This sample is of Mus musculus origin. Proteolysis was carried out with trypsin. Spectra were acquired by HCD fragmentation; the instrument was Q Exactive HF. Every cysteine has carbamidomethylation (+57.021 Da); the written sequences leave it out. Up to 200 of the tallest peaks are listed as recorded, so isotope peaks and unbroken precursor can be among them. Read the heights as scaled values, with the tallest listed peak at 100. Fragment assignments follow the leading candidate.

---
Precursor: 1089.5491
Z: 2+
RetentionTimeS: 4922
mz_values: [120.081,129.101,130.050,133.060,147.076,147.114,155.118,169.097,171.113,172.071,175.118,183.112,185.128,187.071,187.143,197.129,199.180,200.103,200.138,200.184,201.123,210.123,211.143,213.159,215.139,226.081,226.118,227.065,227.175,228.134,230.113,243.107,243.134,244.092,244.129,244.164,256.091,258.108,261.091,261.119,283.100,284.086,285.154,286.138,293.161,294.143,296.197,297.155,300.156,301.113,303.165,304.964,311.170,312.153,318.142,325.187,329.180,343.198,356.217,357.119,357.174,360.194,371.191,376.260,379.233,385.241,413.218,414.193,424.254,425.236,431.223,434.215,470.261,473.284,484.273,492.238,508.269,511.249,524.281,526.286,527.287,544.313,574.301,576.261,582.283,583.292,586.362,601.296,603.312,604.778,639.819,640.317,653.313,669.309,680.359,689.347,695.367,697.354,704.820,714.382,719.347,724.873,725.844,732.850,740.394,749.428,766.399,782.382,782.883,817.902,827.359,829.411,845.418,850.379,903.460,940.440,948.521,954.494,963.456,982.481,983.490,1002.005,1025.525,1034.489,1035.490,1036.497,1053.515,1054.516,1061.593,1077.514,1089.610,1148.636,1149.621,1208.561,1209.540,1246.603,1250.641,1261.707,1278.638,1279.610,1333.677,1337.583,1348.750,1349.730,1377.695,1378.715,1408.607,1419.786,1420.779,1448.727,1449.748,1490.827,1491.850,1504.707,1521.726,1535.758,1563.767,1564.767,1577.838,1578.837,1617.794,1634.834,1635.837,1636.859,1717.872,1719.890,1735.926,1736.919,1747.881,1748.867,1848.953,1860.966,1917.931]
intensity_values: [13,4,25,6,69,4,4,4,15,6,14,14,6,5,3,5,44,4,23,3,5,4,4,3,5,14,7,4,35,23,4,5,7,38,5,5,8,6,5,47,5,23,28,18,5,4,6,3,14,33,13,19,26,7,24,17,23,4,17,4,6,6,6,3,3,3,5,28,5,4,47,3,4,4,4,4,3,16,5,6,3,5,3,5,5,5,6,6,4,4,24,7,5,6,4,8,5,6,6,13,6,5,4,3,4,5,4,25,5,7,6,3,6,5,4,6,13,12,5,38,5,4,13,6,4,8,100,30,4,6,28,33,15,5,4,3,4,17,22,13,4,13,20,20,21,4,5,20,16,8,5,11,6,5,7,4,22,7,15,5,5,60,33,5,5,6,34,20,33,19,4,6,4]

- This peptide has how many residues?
  Length: 20 residues.

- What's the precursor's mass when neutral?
  Take the m/z, subtract 1.00728, multiply what remains by 2, and you get 2177.084 Da.

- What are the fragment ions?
  147.076: y1
261.119: y2
318.142: y3
431.223: y4
544.313: y5
1333.677: y13
227.175: b2
356.217: b3
601.296: b5
714.382: b6
845.418: b7
982.481: b8
1053.515: b9
1278.638: b11
639.819: b11²⁺
1377.695: b12
689.347: b12²⁺
1448.727: b13
724.873: b13²⁺
1563.767: b14
782.382: b14²⁺
817.902: b15²⁺
1747.881: b16
1860.966: b17
130.050: y1-NH3
243.107: y2-H2O
244.092: y2-NH3
301.113: y3-NH3
414.193: y4-NH3
583.292: b5-H2O
697.354: b6-NH3
1036.497: b9-NH3
199.180: a2
1025.525: a9
1250.641: a11
1535.758: a14
1719.890: a16
169.097: int. AP
171.113: int. VA
172.071: int. GN
185.128: int. AI
187.071: int. AD
200.138: int. NL-CO
215.139: int. LE-CO
226.118: int. PQ
228.134: int. NL
243.134: int. LE
258.108: int. ADA
261.091: int. EM
285.154: int. LGN
286.138: int. VAD
297.155: int. APQ
300.156: int. DAI
325.187: int. PQV
357.174: int. VADA
371.191: int. ADAI
434.215: int. HAPQ
511.249: int. PQVAD
582.283: int. PQVADA
200.184: a2 iso1
640.317: b11²⁺ iso1
782.883: b14²⁺ iso1
983.490: b8 iso1
1054.516: b9 iso1
1564.767: b14 iso1

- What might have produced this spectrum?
  LLEMNLMHAPQVADAILGNQ, probability 99%